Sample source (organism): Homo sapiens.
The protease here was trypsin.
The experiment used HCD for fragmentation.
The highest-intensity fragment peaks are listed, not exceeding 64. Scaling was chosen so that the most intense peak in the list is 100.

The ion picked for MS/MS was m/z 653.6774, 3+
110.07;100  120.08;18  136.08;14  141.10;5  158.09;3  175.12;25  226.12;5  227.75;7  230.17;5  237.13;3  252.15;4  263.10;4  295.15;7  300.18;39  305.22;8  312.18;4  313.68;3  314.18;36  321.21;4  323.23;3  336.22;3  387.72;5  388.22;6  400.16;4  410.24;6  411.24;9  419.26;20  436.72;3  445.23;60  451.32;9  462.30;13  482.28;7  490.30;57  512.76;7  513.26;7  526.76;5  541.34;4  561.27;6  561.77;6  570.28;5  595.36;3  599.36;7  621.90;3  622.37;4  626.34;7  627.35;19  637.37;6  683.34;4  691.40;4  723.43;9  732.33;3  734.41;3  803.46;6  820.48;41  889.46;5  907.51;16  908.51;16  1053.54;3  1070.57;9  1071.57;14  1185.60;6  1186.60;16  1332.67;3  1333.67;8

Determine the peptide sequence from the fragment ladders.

In neutral form, the 3+ precursor at m/z 653.6774 has a mass of 1958.010 Da.

Reading the y ions from the C-terminus, with water plus a proton (19.018) as the start:
y1 175.12: +156.10 = R
y2 312.18: +137.06 = H
y3 411.24: +99.06 = V
y4 482.28: +71.04 = A
y5 595.36: +113.08 = L/I
y ion 723.43: +128.07 = maybe Q, or A + G; order not shown
y ion 820.48: +97.05 = P
y ion 907.51: +87.03 = S
y ion 1070.57: +163.06 = Y
y ion 1185.60: +115.03 = D
y ion 1332.67: +147.07 = F
The gap from the last y ion to the whole peptide (MH+) is 626.35, which corresponds to an unresolved gap

Take a proton (1.007) as the start and read the b series from the N-terminus:
b1 419.26: +418.25 = N with the terminal +304.21
b2 490.30: +71.04 = A
b3 627.35: +137.05 = H
b5 889.46: +262.11 = maybe D + F; order not shown

Combined: (tmtpro)-NAHFDYSP[128.07]LAVHR. These steps give only the mass of each gap. I and L are not distinguished.

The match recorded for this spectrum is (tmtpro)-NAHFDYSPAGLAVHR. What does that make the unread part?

AG weighs 128.059, for the gap of 128.07.
Whole peptide: calculated 1958.008 Da, measured 1958.010.

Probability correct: 0.99
Fragment assignments:
y1 175.12
y2 312.18
y3 411.24
y4 482.28
y5 595.36
y7 723.43
y8 820.48
y9 907.51
y10 1070.57
y11 1185.60
y12 1332.67
b1 419.26
b2 490.30
b3 627.35
b3^2 314.18
b4^2 387.72
b5 889.46
b5^2 445.23
b6^2 526.76
b7^2 570.28
y1-NH3 158.09
y2-NH3 295.15
y8-NH3 803.46
y10-NH3 1053.54
b5-NH3^2 436.72
b7-H2O^2 561.27
a2 462.30
a3 599.36
PAG internal 226.12
VH internal 237.13
FD internal 263.10
HFD internal 400.16
PAGLA internal 410.24
imm(H) 110.07
imm(F) 120.08
imm(Y) 136.08
whole tag 305.22
b7-H2O^2 13C 561.77
y9 13C 908.51